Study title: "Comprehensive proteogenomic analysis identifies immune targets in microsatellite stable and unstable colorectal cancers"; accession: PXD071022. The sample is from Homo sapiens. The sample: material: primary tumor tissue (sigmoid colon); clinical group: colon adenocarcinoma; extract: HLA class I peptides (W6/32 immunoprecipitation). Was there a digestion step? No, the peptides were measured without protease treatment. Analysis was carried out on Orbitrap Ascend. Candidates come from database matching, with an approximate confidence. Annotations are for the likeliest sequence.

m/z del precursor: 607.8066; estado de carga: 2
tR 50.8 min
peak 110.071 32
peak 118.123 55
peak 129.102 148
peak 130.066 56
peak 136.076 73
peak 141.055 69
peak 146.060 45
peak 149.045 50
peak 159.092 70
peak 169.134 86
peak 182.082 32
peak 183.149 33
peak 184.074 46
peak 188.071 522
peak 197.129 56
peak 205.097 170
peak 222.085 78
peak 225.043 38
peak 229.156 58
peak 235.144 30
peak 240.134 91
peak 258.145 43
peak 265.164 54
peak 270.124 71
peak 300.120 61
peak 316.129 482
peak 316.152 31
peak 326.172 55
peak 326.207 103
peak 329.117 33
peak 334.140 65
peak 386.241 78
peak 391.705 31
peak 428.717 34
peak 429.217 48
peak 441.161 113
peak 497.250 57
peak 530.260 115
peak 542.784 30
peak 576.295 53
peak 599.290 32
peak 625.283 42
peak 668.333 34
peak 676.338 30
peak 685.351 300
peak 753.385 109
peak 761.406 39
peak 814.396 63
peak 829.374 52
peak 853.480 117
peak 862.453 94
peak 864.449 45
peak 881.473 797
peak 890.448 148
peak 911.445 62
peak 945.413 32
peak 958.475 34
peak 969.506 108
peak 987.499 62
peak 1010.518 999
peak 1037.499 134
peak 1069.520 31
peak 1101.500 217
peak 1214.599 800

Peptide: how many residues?
10 residues in total.

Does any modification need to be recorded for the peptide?
Nope.

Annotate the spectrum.
205.097 [y1 +W], 334.140 [y2 +E], 530.260 [y4 +PV], 829.374 [y7 +PSD], 258.145 [b2 +KE], 386.241 [b3 +K], 685.351 [b6 +PSD], 391.705 [b7++ +P], 881.473 [b8 +V], 1010.518 [b9 +E], 316.129 [y2-H2O], 240.134 [b2-H2O], 864.449 [b8-NH3], 497.250 [b9-NH3++], 853.480 [a8], 599.290 [p-NH3++], 1214.599 [p], 169.134 [internal PV-CO], 197.129 [internal PV], 300.120 [internal PSD], 326.172 [internal PVE], 625.283 [internal PSDPVE], 159.092 [imm W]

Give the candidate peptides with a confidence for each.
KEKPSDPVEW, probability 99%

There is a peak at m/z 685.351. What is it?
What appears at m/z 685.351 is b6, namely the first 6 residues (KEKPSD), charge 1+.

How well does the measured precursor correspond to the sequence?
From the calculated m/z, 607.8062, an error of +0.6 ppm follows.

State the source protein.
Sterile alpha motif domain-containing protein 1 (SAMD1, Q6SPF0), residues 453 to 462.

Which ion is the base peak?
You are looking at b9 at m/z 1010.518, which corresponds to the first 9 residues (KEKPSDPVE), charge 1+.